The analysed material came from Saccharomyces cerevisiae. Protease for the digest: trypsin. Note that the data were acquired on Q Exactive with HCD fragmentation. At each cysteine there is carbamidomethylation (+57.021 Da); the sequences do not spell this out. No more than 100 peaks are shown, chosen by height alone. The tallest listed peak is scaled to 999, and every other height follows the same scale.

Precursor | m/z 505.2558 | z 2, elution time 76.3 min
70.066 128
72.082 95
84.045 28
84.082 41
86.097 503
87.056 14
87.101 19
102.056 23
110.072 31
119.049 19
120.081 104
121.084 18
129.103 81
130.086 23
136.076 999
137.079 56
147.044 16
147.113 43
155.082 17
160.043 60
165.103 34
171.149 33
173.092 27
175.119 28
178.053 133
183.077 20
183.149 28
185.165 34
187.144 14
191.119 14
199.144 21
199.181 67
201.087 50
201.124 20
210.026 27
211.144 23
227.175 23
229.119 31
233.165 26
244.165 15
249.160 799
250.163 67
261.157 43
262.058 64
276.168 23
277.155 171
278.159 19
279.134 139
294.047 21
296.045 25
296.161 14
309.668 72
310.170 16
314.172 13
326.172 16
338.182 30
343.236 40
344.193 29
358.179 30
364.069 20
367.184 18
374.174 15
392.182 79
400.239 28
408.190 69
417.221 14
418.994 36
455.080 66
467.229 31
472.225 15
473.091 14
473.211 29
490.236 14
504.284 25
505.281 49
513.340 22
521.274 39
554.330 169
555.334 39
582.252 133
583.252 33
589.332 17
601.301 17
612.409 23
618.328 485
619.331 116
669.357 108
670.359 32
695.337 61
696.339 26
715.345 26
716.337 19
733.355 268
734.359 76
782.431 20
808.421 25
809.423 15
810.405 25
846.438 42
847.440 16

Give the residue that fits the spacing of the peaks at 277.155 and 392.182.
Gap of 115.027 observed, consistent with residue mass 115.027 for aspartate (D).

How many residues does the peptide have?
Length: 8 residues.

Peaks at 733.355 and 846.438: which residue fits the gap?
Observed difference: 113.083. Matching residue: leucine or isoleucine (L/I). Residue mass: 113.084.

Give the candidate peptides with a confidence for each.
YLDPLM[+15.9949]NK
Match probability: 0.99
Not ruled out: -

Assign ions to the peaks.
* 70.066 = imm. P
* 84.082 = imm. K-NH3
* 86.097 = imm. L/I
* 87.056 = imm. N
* 87.101 = imm. L/I M+1
* 129.103 = y1-H2O
* 130.086 = y1-NH3
* 136.076 = imm. Y
* 137.079 = imm. Y M+1
* 147.113 = y1
* 183.149 = int. PL-CO
* 201.124 = int. LD-CO
* 211.144 = int. PL
* 229.119 = int. LD
* 249.160 = a2
* 250.163 = a2 M+1
* 261.157 = y2
* 277.155 = b2
* 278.159 = b2 M+1
* 309.668 = y5²⁺
* 310.170 = y5²⁺ M+1
* 326.172 = int. LDP
* 344.193 = y3-CH4SO
* 358.179 = y6-H2O²⁺
* 367.184 = y6²⁺
* 374.174 = b3-H2O
* 392.182 = b3
* 408.190 = y3
* 472.225 = int. PLM[+15.9949]N
* 521.274 = y4
* 554.330 = y5-CH4SO
* 555.334 = y5-CH4SO M+1
* 601.301 = y5-NH3
* 618.328 = y5
* 619.331 = y5 M+1
* 669.357 = y6-CH4SO
* 670.359 = y6-CH4SO M+1
* 715.345 = y6-H2O
* 716.337 = y6-NH3
* 733.355 = y6
* 734.359 = y6 M+1
* 846.438 = y7
* 847.440 = y7 M+1

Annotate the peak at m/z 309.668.
The peak at m/z 309.668 belongs to y5²⁺, i.e. the last 5 residues (PLMNK), charge 2+.

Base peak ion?
m/z: 136.076 | Ion: imm. Y | Description: the immonium ion of tyrosine